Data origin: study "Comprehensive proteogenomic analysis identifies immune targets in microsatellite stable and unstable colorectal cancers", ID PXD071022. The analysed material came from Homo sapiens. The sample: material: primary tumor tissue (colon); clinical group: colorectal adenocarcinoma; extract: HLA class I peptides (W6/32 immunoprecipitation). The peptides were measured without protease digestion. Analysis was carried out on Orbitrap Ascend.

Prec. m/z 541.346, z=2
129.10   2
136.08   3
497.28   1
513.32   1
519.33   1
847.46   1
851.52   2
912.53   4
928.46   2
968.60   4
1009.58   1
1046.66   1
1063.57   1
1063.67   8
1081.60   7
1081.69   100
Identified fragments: 851.52 (b7), 1081.69 (parent)
Sequences that fit:
1) QRLVTPRVL: low, 60%